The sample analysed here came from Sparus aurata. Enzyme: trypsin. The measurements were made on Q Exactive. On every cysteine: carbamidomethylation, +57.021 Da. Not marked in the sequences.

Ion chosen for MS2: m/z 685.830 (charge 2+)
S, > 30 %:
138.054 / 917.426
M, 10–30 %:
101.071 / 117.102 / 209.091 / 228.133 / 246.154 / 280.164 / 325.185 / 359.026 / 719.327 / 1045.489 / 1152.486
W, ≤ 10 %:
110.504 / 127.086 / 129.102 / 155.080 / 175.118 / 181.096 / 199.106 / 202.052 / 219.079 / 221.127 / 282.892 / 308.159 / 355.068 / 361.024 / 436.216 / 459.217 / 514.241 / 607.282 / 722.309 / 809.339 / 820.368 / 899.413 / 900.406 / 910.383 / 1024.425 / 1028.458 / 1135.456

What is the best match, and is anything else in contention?
EPVQPTSQEEAR
Confidence: 0.99

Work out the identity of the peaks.
ion	m/z
y1	175.118
y2	246.154
y6	719.327
y7	820.368
y8	917.426
y8++	459.217
y9	1045.489
y8-H2O	899.413
y8-NH3	900.406
y9-NH3	1028.458
y9-H2O++	514.241
b2-H2O	209.091
b3-H2O	308.159
b4-H2O	436.216
a2	199.106
int. VQ	228.133
int. PVQ	325.185
Imm-Q	101.071
Probably mixed in: AM[Oxidation]QNTSDMETAR [z=2] - b2 219.079, y5 607.282, y6 722.309, y7 809.339, y8 910.383, y9 1024.425, y10 1152.486